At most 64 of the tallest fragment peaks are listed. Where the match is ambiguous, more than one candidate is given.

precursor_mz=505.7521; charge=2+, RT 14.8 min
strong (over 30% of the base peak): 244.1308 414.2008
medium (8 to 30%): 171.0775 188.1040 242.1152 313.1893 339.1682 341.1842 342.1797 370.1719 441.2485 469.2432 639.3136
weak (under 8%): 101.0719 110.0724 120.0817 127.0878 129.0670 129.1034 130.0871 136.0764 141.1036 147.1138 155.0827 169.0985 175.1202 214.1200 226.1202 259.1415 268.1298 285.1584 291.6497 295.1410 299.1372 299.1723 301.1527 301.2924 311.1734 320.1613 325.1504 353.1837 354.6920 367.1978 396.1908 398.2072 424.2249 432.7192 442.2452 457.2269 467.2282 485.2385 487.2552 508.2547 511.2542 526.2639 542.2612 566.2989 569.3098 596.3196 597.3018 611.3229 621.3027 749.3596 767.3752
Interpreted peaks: no ion series assigned
Proposed sequence: no reliable match
Precursor neutral mass: 1009.490 Da

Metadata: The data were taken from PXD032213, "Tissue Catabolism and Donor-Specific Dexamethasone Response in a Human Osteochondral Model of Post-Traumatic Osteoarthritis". Source organism: Homo sapiens. Protease used: trypsin. Instrument used: Q Exactive HF-X. Fragmentation used: HCD.